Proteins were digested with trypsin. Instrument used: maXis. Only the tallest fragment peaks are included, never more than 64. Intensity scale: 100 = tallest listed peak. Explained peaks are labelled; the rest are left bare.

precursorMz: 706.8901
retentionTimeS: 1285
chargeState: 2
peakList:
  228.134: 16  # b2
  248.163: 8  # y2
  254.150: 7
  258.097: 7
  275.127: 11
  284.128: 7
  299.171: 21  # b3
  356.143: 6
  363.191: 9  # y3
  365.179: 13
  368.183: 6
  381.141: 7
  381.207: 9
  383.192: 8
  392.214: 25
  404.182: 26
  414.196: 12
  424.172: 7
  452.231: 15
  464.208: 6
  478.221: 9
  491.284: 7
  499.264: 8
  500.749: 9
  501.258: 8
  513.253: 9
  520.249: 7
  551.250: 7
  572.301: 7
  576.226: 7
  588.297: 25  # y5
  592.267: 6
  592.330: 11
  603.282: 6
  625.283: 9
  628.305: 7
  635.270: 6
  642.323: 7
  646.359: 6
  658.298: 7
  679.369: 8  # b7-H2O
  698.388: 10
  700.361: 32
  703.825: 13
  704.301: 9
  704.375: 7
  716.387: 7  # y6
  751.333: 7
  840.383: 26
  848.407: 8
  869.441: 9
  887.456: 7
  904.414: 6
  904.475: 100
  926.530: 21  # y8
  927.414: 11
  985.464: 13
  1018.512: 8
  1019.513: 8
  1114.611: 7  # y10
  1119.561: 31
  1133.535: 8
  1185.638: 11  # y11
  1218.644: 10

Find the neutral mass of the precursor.
1411.766 Da, calculated as (m/z − 1.00728) × 2.

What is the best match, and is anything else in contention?
NIASTPIKPQDTK, 0.99

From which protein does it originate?
Histone-lysine N-methyltransferase ASHH1 (ASHH1, Q84WW6), residues 462 to 474; the same sequence is also encoded elsewhere (other genes: 1).

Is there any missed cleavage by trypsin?
Zero.

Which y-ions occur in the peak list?
y2, y3, y5, y6, y8, y10 and y11.

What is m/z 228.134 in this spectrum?
m/z 228.134 is due to b2, that is, the first 2 residues (NI), charge 1+.